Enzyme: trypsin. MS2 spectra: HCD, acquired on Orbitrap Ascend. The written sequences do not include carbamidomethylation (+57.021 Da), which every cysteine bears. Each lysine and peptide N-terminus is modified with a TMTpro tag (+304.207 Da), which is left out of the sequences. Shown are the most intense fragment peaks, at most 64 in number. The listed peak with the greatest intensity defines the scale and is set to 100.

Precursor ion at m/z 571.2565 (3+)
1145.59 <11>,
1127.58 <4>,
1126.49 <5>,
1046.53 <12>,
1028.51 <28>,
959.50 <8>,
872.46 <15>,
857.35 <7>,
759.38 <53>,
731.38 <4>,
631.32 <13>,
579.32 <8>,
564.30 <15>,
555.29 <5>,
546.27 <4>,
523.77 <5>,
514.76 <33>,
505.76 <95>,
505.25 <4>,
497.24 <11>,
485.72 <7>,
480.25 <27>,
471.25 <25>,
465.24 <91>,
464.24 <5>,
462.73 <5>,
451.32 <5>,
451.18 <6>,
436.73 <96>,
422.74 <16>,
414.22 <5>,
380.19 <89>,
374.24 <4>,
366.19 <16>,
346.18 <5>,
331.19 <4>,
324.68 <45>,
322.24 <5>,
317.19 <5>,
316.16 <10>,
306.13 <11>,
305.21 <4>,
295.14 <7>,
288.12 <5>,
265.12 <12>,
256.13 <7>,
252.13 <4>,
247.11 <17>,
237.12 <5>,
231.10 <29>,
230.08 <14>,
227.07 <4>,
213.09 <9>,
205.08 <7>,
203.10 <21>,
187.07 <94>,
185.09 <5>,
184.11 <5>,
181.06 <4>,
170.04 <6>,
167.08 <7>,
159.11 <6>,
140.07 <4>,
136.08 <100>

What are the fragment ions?
136.08 [imm(Y)]; 187.07 [y2-H2O]; 465.24 [b1]; 759.38 [b4-H3PO4]; 872.46 [b5-H3PO4]; 631.32 [b3-H3PO4]; 1046.53 [b7-H3PO4]; 1145.59 [b8-H3PO4]; 306.13 [y3]; 959.50 [b6-H3PO4]; 857.35 [b4]; 205.08 [y2]; 451.18 [y4-H2O]; 1126.49 [b7-H2O]; 288.12 [y3-H2O]; 305.21 [tag ion]

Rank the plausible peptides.
  CPS[Phospho]QLSSVYTEG (prob. 99%)

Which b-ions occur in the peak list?
b1 and b4.